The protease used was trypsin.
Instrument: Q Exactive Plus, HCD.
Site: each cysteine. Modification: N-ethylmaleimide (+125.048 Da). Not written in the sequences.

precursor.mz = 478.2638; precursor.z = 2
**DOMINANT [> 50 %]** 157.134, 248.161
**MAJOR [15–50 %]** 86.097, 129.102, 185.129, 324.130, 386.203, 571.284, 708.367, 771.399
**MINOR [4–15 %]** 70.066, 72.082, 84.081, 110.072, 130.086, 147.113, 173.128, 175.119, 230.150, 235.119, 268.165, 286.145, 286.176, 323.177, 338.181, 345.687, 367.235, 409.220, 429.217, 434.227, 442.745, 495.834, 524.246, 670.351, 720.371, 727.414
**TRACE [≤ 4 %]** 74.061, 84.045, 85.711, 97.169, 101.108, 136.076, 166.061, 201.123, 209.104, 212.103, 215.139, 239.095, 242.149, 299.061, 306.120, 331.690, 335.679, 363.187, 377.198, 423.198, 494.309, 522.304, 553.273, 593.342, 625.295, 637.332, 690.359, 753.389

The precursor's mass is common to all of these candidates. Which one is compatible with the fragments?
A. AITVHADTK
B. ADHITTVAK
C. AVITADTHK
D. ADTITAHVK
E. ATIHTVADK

Option A: AITVHADTK. The matched b and y ions number 16 for A, 3 for B, 4 for C, 2 for D and 5 for E.

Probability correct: 0.99
Assigned peaks: 72.082 -> immonium V, 74.061 -> immonium T, 84.081 -> immonium K-NH3, 86.097 -> immonium L/I, 101.108 -> immonium K, 110.072 -> immonium H, 129.102 -> y(1)-H2O, 130.086 -> y(1)-NH3, 147.113 -> y(1), 157.134 -> a(2), 173.128 -> int(TV-CO), 185.129 -> b(2), 201.123 -> int(TV), 209.104 -> y(4)-NH3(2+), 215.139 -> int(IT), 230.150 -> y(2)-H2O, 248.161 -> y(2), 268.165 -> b(3)-H2O, 286.145 -> y(5)(2+), 286.176 -> b(3), 324.130 -> int(HAD), 335.679 -> y(6)(2+), 338.181 -> int(TVH), 363.187 -> y(3), 367.235 -> b(4)-H2O, 377.198 -> y(7)-H2O(2+), 386.203 -> y(7)(2+), 409.220 -> int(TVHA), 423.198 -> int(VHAD), 434.227 -> y(4), 442.745 -> y(8)(2+), 494.309 -> a(5), 522.304 -> b(5), 553.273 -> y(5)-H2O, 571.284 -> y(5), 593.342 -> b(6), 670.351 -> y(6), 690.359 -> b(7)-H2O, 708.367 -> b(7), 753.389 -> y(7)-H2O, 771.399 -> y(7)